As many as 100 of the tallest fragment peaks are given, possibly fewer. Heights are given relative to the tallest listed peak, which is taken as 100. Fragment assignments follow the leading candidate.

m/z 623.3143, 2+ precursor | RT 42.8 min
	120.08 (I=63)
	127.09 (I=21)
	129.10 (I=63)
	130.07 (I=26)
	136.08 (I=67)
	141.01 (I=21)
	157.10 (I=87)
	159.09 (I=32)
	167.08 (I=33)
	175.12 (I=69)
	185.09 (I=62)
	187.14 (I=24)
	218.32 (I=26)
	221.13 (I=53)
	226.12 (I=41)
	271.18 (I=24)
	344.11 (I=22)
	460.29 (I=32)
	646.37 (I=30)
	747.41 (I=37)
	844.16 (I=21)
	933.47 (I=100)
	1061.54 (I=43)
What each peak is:
  175.12 y_1+ +R
  460.29 y_4+ +TAI
  646.37 y_5+ +W
  747.41 y_6+ +T
  933.47 y_8+ +GE
  1061.54 y_9+ +Q
  185.09 b_2+ +SP
  271.18 y_2-NH3+
  167.08 b_2-H2O+
  157.10 a_2+
  226.12 internal PQ
  159.09 Imm-W
Peptide call: SPQGETWTAIR (prob. 99%)
Modifications: none
Molecular formula: C54H84N16O18
Monoisotopic mass: 1244.6149 Da
Precursor error: -0.7 ppm
Bond coverage: 6 of 10
Precursor neutral mass: 1244.614 Da
Order not shown by the fragments: S1-P2, G4-E5, T8-I10

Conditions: Experimental condition: material: conidial surface peptides (trypsin shaving); medium: potato dextrose agar. Enzymatic digestion was performed using trypsin. Which instrument? Q Exactive HF.